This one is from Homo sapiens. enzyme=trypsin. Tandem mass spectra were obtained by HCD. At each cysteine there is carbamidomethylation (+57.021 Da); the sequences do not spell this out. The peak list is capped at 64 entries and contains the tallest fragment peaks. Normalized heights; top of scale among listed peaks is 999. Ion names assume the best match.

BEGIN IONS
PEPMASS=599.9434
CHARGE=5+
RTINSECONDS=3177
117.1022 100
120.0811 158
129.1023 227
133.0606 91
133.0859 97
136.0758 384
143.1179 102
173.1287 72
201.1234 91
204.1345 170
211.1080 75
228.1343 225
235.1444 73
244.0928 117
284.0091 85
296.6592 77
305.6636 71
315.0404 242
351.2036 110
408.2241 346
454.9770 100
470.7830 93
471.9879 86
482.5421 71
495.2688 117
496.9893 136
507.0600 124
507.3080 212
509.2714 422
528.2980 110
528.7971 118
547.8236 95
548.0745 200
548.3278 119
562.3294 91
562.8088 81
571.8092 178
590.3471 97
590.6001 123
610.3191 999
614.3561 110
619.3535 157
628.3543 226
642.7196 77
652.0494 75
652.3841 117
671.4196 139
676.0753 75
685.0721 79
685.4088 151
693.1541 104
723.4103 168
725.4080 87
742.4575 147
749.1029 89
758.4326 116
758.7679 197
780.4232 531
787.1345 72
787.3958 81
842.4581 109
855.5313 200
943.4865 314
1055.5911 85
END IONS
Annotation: y2 +GK at 204.13 | y3 +F at 351.20 | y4 +G at 408.22 | y5 +T at 509.27 | y6 +T at 610.32 | y6++ at 305.66 | y7 +I at 723.41 | y8 +G at 780.42 | y9 +Y at 943.49 | b2 +VQ at 228.13 | b8++ at 470.78 | b9 +D at 1055.59 | b9++ at 528.30 | b10++ +S at 571.81 | b11++ +I at 628.35 | b17+++ at 652.05 | b18+++ +V at 685.07 | b20+++ +YG at 758.43 | y1-H2O at 129.10 | y6-H2O++ at 296.66 | b2-NH3 at 211.11 | b10-H2O++ at 562.81 | b11-H2O++ at 619.35 | internal-SI-CO at 173.13 | internal-SI at 201.12 | imm(F) at 120.08 | imm(Y) at 136.08 | b9++ M+1 at 528.80 | b17+++ M+1 at 652.38 | b18+++ M+1 at 685.41 | b20+++ M+1 at 758.77
Likeliest peptide: VQKSREVIDSIIKEKTVVYGITTGFGK (confident, 99%)
Mass error: +1.7 ppm | Matched intensity: 62% | Source protein: Histidine ammonia-lyase (HAL, P42357) | Species: Homo sapiens | Precursor neutral mass: 2994.681 Da